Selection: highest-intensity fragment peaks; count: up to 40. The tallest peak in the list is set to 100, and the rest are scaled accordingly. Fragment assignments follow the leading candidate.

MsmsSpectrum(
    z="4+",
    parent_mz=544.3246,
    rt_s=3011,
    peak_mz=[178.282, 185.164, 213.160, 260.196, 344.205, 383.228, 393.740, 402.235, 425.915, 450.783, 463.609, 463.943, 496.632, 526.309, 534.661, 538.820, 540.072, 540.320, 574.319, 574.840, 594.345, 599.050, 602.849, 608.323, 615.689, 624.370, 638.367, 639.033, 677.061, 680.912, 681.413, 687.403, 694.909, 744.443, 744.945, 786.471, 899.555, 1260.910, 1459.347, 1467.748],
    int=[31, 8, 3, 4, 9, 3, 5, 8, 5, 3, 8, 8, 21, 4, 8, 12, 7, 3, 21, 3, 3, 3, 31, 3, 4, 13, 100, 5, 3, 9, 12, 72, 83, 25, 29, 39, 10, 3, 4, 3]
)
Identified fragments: y(2) 260.196 | y(5) 574.319 | y(6) 687.403 | y(6)^2 344.205 | y(7) 786.471 | y(7)^2 393.740 | y(8) 899.555 | b(6) 681.413 | b(10)^2 538.820 | b(11)^3 383.228 | b(12)^2 602.849 | b(12)^3 402.235 | b(13)^2 638.367 | b(13)^3 425.915 | b(14)^2 694.909 | b(14)^3 463.609 | b(15)^2 744.443 | b(15)^3 496.632 | b(19)^3 639.033 | parent-17^4 540.072 | int(LV-28) 185.164 | int(LV) 213.160 | b(14)^3 isotope 463.943 | parent-17^4 isotope 540.320 | b(15)^2 isotope 744.945
Proposed peptides:
  RPTIGRPIANAGALVLNEALK (prob. 0.90)
Calculated monoisotopic mass: 2173.2695 Da; Explained intensity: 85%; Bonds covered: 9 of 20; Organism: Bacillus subtilis; Precursor neutral mass: 2173.269 Da; Order not shown by the fragments: R1-R6, P7-N10, N17-A19, L20-K21

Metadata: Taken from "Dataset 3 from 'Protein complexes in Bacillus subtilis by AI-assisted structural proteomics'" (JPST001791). Source organism: Bacillus subtilis subsp. subtilis str. 168. Conditions of this sample: strain: 168; material: cells, soluble proteome; treatment: in-cell crosslinking with DSSO; extract: crosslinked peptides enriched by cation exchange and size exclusion chromatography. The protease used was trypsin. The mass spectrometer was Orbitrap Fusion Lumos.